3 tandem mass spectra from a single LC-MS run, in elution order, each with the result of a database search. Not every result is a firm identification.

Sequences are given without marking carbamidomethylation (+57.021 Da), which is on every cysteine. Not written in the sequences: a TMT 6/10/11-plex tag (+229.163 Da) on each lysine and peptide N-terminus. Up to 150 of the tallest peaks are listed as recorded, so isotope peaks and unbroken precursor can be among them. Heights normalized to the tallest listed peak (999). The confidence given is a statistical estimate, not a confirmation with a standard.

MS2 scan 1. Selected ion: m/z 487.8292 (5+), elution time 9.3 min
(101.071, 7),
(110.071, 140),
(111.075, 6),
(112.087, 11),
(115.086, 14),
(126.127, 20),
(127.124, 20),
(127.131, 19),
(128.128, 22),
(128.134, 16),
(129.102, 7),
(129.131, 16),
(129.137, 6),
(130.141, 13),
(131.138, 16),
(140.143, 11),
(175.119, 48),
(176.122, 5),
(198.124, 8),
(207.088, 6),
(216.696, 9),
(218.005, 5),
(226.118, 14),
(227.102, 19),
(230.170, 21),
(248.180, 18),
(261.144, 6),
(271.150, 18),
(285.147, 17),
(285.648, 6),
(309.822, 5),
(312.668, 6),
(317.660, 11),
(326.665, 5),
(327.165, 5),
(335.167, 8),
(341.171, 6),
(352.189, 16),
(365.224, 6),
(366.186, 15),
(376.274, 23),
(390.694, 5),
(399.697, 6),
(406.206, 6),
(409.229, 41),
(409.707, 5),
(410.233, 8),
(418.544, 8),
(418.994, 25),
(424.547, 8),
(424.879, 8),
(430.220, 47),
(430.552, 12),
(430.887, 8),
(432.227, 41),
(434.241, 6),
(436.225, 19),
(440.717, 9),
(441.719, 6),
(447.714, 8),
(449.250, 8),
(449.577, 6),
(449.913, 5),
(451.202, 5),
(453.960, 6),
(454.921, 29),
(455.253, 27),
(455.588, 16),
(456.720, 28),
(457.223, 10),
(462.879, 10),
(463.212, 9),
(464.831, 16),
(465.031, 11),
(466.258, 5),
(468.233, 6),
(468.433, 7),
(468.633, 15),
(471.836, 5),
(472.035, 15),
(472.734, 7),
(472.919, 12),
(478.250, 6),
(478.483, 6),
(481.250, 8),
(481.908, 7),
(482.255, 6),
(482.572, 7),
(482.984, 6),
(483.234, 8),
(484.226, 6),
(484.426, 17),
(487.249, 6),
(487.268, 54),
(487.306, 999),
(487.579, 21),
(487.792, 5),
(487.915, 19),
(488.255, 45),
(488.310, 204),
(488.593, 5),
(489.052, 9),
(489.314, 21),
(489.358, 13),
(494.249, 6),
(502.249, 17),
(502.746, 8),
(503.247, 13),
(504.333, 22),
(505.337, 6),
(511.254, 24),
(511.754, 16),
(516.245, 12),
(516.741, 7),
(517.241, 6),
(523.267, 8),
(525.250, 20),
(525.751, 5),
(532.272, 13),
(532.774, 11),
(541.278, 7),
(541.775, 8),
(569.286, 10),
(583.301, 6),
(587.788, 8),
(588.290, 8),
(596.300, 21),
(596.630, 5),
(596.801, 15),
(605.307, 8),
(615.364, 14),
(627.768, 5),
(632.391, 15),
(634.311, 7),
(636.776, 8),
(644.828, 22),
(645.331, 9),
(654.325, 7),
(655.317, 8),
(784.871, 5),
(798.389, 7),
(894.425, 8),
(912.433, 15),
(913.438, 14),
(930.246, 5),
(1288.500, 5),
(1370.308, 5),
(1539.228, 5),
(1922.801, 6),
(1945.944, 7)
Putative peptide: SDHTQNHPQENVSRS(ph)PHR, strong, 90% / SDHTQNHPQENVS(ph)RSPHR, very weak, 5%
Mods: phosphorylation on S15 | Molecular formula: C93[13C]4H153N35[15N]O36P
Ions assigned for the first candidate: [(101.071, "imm. Q"), (110.071, "imm. H"), (111.075, "imm. H M+1"), (112.087, "imm. R-NH3"), (126.127, "reporter ion"), (127.124, "reporter ion"), (127.131, "reporter ion"), (128.128, "reporter ion"), (128.134, "reporter ion"), (129.131, "reporter ion"), (129.137, "reporter ion"), (130.141, "reporter ion"), (131.138, "reporter ion"), (175.119, "y1"), (176.122, "y1 M+1"), (230.170, "whole tag"), (285.147, "b3²⁺"), (285.648, "b3²⁺ M+1"), (326.665, "b4-H2O²⁺"), (390.694, "b5-H2O²⁺"), (399.697, "b5²⁺"), (409.229, "y3"), (410.233, "y3 M+1"), (432.227, "b2"), (447.714, "b6-H2O²⁺"), (451.202, "y7-NH3²⁺"), (456.720, "b6²⁺"), (457.223, "b6²⁺ M+1"), (462.879, "y11³⁺"), (463.212, "y11³⁺ M+1"), (468.233, "parent-H3PO4⁵⁺"), (468.433, "parent-H3PO4⁵⁺ M+1"), (468.633, "parent-H3PO4⁵⁺ M+2"), (478.250, "y4-H3PO4"), (484.226, "parent-H2O⁵⁺"), (484.426, "parent-NH3⁵⁺"), (516.245, "b7-H2O²⁺"), (525.250, "b7²⁺"), (525.751, "b7²⁺ M+1"), (532.272, "y9-H3PO4²⁺"), (532.774, "y9-H3PO4²⁺ M+1"), (569.286, "b3"), (596.300, "y10-H3PO4²⁺"), (596.801, "y10-H3PO4²⁺ M+1"), (636.776, "y10-NH3²⁺"), (644.828, "y11-H3PO4²⁺"), (645.331, "y11-H3PO4²⁺ M+1"), (798.389, "b5"), (894.425, "b6-H2O"), (912.433, "b6"), (913.438, "b6 M+1")]

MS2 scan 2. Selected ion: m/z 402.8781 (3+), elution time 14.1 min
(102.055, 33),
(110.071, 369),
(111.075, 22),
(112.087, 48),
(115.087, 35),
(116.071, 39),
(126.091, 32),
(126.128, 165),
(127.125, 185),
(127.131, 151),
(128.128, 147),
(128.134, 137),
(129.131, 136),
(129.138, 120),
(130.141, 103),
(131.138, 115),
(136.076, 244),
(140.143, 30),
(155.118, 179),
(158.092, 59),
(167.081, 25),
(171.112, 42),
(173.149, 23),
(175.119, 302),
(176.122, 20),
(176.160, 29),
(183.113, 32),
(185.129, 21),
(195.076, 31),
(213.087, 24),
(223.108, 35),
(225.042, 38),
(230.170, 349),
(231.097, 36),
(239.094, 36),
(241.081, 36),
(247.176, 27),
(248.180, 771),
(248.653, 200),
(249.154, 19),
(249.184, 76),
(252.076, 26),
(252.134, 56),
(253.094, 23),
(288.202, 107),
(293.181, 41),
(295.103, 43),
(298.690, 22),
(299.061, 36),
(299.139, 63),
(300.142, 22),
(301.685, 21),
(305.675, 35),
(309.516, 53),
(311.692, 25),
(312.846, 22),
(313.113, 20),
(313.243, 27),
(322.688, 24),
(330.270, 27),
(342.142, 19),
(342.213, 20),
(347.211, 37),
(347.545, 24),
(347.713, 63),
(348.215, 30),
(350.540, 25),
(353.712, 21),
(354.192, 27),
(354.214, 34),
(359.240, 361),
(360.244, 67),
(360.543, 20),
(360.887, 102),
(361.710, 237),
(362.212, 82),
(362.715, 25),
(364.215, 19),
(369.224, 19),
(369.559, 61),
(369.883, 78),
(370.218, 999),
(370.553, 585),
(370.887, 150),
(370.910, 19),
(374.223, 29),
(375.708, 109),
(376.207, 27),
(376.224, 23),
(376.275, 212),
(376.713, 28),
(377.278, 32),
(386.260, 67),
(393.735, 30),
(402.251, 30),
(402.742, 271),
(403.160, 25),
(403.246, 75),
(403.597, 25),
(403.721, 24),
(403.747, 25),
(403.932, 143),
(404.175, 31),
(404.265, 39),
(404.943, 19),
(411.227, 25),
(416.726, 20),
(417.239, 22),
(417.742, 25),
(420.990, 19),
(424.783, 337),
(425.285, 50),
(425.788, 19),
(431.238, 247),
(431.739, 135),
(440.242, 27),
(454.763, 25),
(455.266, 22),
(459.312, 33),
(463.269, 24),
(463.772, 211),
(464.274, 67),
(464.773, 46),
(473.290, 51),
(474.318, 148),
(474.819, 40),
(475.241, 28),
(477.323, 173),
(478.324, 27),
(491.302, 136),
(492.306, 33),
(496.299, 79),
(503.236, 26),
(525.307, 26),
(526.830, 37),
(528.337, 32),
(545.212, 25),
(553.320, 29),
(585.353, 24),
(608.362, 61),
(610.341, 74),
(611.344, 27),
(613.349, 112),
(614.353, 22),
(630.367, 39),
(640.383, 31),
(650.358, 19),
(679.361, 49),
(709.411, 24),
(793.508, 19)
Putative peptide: SIS(ph)GGHALR, moderate, 70% / S(ph)ISGGHALR, very weak, 25%
Ions assigned for the first candidate: [(110.071, "imm. H"), (111.075, "imm. H M+1"), (112.087, "imm. R-NH3"), (126.128, "reporter ion"), (127.125, "reporter ion"), (127.131, "reporter ion"), (128.128, "reporter ion"), (128.134, "reporter ion"), (129.131, "reporter ion"), (129.138, "reporter ion"), (130.141, "reporter ion"), (131.138, "reporter ion"), (158.092, "y1-NH3"), (175.119, "y1"), (176.122, "y1 M+1"), (230.170, "whole tag"), (248.653, "y4²⁺"), (249.154, "y4²⁺ M+1"), (288.202, "y2"), (305.675, "y6²⁺"), (342.213, "y3-NH3"), (359.240, "y3"), (360.244, "y3 M+1"), (370.218, "parent-H3PO4³⁺"), (370.553, "parent-H3PO4³⁺ M+1"), (370.887, "parent-H3PO4³⁺ M+2"), (375.708, "b6-H3PO4²⁺"), (376.207, "b6-H3PO4²⁺ M+1"), (411.227, "b7-H3PO4²⁺"), (496.299, "y4"), (553.320, "y5"), (610.341, "y6"), (611.344, "y6 M+1"), (613.349, "b5-H3PO4"), (614.353, "b5-H3PO4 M+1"), (679.361, "y7-H3PO4")]

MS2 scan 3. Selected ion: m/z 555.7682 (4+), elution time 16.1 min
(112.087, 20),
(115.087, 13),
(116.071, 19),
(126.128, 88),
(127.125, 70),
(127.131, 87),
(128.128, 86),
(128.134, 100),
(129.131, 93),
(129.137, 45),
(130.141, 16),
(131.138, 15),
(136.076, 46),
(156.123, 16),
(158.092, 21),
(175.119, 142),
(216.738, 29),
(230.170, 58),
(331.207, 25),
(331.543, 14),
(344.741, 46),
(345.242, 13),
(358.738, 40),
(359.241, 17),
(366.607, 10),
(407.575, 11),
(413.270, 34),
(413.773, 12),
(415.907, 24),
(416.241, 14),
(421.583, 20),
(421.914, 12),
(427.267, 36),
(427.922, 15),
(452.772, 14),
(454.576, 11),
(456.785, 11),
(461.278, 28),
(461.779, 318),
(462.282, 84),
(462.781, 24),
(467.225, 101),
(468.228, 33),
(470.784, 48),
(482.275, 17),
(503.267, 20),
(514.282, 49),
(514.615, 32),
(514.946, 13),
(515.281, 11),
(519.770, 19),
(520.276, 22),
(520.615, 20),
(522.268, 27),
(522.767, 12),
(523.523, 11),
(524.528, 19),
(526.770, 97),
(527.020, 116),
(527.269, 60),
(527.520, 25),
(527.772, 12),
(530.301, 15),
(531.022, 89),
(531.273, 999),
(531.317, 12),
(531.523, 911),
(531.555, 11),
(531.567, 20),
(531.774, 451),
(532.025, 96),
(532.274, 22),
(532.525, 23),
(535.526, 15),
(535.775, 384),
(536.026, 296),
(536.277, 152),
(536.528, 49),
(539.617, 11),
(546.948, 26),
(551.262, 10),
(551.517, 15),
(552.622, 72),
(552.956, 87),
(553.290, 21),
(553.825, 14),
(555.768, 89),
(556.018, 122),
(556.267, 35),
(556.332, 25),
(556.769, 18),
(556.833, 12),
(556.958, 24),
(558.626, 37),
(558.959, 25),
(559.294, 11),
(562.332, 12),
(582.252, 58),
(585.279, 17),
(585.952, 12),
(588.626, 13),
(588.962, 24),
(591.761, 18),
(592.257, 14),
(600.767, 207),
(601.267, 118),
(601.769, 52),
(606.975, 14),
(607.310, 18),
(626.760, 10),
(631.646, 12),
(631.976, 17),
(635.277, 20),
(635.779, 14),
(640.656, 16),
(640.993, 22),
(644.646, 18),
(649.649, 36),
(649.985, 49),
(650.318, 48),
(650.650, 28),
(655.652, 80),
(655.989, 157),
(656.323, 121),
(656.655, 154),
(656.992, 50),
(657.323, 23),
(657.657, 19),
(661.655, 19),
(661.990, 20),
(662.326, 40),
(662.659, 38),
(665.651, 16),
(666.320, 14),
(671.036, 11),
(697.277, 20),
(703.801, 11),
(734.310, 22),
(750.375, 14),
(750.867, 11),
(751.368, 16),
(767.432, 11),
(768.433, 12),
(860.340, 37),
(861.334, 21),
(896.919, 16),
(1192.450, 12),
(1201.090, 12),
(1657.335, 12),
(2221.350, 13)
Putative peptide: EKHS(ph)PSRYDDYER, strong, 95% / EKHSPS(ph)RYDDYER, very weak, 5%
Mods: phosphorylation on S4 | Molecular formula: C87[13C]8H145N24[15N]2O33P | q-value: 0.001
Ions assigned for the first candidate: [(112.087, "imm. R-NH3"), (126.128, "reporter ion"), (127.125, "reporter ion"), (127.131, "reporter ion"), (128.128, "reporter ion"), (128.134, "reporter ion"), (129.131, "reporter ion"), (129.137, "reporter ion"), (130.141, "reporter ion"), (131.138, "reporter ion"), (136.076, "imm. Y"), (158.092, "y1-NH3"), (175.119, "y1"), (230.170, "whole tag"), (358.738, "b2²⁺"), (359.241, "b2²⁺ M+1"), (427.267, "b3²⁺"), (461.779, "b4-H3PO4²⁺"), (462.282, "b4-H3PO4²⁺ M+1"), (462.781, "b4-H3PO4²⁺ M+2"), (467.225, "y3"), (468.228, "y3 M+1"), (531.273, "parent-H3PO4⁴⁺"), (531.523, "parent-H3PO4⁴⁺ M+1"), (531.774, "parent-H3PO4⁴⁺ M+2"), (532.025, "parent-H3PO4⁴⁺ M+3"), (551.262, "parent-H2O⁴⁺"), (551.517, "parent-NH3⁴⁺"), (553.825, "b6-H3PO4²⁺"), (555.768, "parent⁴⁺"), (556.018, "parent⁴⁺ M+1"), (556.267, "parent⁴⁺ M+2"), (582.252, "y4"), (585.279, "b10³⁺"), (591.761, "y9-H2O²⁺"), (592.257, "y9-H2O²⁺ M+1"), (600.767, "y9²⁺"), (601.267, "y9²⁺ M+1"), (601.769, "y9²⁺ M+2"), (635.277, "y10-H3PO4²⁺"), (635.779, "y10-H3PO4²⁺ M+1"), (662.326, "internal KHS(ph)"), (697.277, "y5"), (703.801, "y11-H3PO4²⁺"), (734.310, "internal PSRYDD"), (860.340, "y6")]

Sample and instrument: The biological source of the sample is Danio rerio. Sample conditions: material: liver; extract: IMAC phosphopeptide enrichment; tmt mix: wild type and elovl6 knockout livers. The peptides result from digestion with trypsin. How were the spectra acquired? On Q Exactive Plus, using HCD.